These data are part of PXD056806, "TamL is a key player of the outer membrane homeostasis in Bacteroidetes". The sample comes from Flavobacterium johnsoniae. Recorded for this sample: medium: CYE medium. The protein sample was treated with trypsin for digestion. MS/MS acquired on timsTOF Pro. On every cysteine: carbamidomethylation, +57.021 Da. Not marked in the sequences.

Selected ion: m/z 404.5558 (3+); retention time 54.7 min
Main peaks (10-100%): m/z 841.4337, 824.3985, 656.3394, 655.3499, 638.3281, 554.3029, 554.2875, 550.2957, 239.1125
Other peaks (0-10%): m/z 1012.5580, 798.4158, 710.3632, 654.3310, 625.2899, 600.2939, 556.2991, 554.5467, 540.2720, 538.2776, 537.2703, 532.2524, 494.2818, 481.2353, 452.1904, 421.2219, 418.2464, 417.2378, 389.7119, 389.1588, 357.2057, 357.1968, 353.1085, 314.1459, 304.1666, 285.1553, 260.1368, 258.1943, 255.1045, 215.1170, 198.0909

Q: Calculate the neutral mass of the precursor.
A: With 1.00728 as the proton mass, (m/z − 1.00728) × 3 = 1210.646 Da.

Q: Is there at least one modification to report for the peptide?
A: No.

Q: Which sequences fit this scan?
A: LSGLWTHLER, 99%

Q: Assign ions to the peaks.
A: internal TH 239.11 | y2 304.17 | y3 417.24 | y6^2 421.22 | y4-NH3 537.27 | internal LWTH 538.28 | y4 554.30 | y5-NH3 638.33 | y5 655.35 | y6-NH3 824.40 | y6 841.43

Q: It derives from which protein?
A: GTPase HflX (hflX, A0A1J7BV49), residues 140 to 149.

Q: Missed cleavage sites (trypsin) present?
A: Count: 0.

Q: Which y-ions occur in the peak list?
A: y2, y3, y4, y5 and y6.